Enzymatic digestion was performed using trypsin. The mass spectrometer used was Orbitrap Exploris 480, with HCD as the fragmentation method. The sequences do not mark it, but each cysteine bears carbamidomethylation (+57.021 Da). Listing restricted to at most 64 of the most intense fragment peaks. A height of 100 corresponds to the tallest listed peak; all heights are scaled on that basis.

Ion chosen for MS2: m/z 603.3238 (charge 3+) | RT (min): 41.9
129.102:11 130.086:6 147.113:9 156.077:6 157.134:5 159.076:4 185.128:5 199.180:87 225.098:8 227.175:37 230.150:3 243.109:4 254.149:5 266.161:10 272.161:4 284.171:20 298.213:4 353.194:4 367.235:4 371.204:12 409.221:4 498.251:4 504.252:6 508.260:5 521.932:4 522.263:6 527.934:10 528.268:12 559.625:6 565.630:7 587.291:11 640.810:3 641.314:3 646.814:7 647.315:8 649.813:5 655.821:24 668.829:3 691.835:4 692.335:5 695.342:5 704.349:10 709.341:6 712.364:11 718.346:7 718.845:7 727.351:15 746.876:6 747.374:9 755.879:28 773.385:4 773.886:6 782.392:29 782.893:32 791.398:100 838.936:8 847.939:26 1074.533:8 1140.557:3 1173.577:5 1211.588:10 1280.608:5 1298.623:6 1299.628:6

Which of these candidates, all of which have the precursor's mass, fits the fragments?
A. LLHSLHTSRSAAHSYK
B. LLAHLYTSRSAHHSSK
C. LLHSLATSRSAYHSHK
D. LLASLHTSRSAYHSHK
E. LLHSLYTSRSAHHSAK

Answer: D
b and y ions matched: 4 for A, 6 for B, 9 for C, 13 for D and 4 for E.

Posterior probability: 99%
Ion assignments:
| m/z | ion |
|---|---|
| 147.113 | y1 |
| 284.171 | y2 |
| 371.204 | y3 |
| 508.260 | y4 |
| 1173.577 | y10 |
| 587.291 | y10^2+ |
| 655.821 | y11^2+ |
| 712.364 | y12^2+ |
| 755.879 | y13^2+ |
| 504.252 | y13^3+ |
| 791.398 | y14^2+ |
| 527.934 | y14^3+ |
| 847.939 | y15^2+ |
| 565.630 | y15^3+ |
| 227.175 | b2 |
| 298.213 | b3 |
| 129.102 | y1-H2O |
| 130.086 | y1-NH3 |
| 266.161 | y2-H2O |
| 353.194 | y3-H2O |
| 646.814 | y11-H2O^2+ |
| 746.876 | y13-H2O^2+ |
| 782.392 | y14-H2O^2+ |
| 838.936 | y15-H2O^2+ |
| 367.235 | b4-H2O |
| 199.180 | a2 |
| 157.134 | internal-LA-CO |
| 159.076 | internal-AS |
| 185.128 | internal-LA |
| 225.098 | internal-HS |
| 254.149 | internal-LAS-H2O |
| 272.161 | internal-LAS |
| 409.221 | internal-ASLH |
| 528.268 | y14^3+ isotope |
| 647.315 | y11-H2O^2+ isotope |
| 747.374 | y13-H2O^2+ isotope |
| 782.893 | y14-H2O^2+ isotope |